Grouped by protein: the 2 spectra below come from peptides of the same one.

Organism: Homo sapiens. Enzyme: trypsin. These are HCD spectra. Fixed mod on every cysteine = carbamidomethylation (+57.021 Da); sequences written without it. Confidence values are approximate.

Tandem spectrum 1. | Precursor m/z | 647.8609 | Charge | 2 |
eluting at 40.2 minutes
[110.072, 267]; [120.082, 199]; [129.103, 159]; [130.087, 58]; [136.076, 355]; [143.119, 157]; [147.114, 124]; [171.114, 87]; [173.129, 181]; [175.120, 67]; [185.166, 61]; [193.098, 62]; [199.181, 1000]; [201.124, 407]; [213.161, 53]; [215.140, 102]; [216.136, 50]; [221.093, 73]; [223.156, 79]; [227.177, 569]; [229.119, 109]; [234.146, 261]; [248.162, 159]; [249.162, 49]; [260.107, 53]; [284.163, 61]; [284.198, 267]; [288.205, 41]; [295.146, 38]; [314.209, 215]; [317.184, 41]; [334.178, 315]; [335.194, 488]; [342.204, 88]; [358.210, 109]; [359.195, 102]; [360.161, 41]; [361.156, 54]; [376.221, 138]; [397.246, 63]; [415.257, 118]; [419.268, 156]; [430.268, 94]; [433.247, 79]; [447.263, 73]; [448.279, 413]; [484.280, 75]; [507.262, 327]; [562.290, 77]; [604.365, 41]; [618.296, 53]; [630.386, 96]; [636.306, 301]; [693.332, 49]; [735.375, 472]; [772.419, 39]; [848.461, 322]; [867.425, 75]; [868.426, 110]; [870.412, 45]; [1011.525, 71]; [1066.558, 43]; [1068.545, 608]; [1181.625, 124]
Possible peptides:
#1 ILGYIVEMQTK [99%]
Marked peaks: 129.103 -> y1-H2O+ | 130.087 -> y1-NH3+ | 136.076 -> immonium Y | 143.119 -> internal LG-CO | 147.114 -> y1+ | 171.114 -> internal LG | 185.166 -> internal IV-CO | 193.098 -> internal GY-CO | 199.181 -> a2+ | 201.124 -> internal VE-CO | 213.161 -> internal IV | 221.093 -> internal GY | 227.177 -> b2+ | 229.119 -> internal VE | 248.162 -> y2+ | 260.107 -> internal MQ | 284.198 -> b3+ | 334.178 -> internal LGY | 342.204 -> internal IVE | 358.210 -> y3-H2O+ | 359.195 -> y3-NH3+ | 360.161 -> internal VEM | 361.156 -> internal MQT | 376.221 -> y3+ | 419.268 -> a4+ | 433.247 -> internal GYIV | 447.263 -> b4+ | 507.262 -> y4+ | 618.296 -> y5-H2O+ | 636.306 -> y5+ | 735.375 -> y6+ | 848.461 -> y7+ | 1011.525 -> y8+ | 1068.545 -> y9+ | 1181.625 -> y10+

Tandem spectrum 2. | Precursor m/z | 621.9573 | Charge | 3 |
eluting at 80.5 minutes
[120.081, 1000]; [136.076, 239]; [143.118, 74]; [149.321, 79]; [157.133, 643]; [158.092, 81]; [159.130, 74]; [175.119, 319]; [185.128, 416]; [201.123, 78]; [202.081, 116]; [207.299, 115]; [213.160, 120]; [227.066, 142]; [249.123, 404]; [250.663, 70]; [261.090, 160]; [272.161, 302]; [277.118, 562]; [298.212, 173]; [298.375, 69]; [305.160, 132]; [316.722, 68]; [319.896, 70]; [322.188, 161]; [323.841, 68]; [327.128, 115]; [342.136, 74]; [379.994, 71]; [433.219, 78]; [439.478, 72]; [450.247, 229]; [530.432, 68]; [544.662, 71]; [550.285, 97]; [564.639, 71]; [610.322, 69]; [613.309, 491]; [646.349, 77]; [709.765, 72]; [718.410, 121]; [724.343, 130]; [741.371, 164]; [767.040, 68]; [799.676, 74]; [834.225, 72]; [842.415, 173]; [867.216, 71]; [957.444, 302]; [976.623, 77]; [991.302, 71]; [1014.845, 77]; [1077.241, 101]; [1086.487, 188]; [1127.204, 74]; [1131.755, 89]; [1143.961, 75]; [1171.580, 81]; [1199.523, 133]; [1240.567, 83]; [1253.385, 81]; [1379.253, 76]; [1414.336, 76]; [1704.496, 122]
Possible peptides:
#1 FEVTGLMEDTQYQFR [99%]
Marked peaks: 120.081 -> immonium F | 136.076 -> immonium Y | 158.092 -> y1-NH3+ | 175.119 -> y1+ | 201.123 -> internal VT | 249.123 -> a2+ | 261.090 -> internal ME | 272.161 -> internal TGL | 277.118 -> b2+ | 305.160 -> y2-NH3+ | 322.188 -> y2+ | 433.219 -> y3-NH3+ | 450.247 -> y3+ | 613.309 -> y4+ | 724.343 -> y5-NH3+ | 741.371 -> y5+ | 842.415 -> y6+ | 957.444 -> y7+ | 1086.487 -> y8+ | 1199.523 -> y9-H2O+

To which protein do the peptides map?
Titin (TTN, Q8WZ42).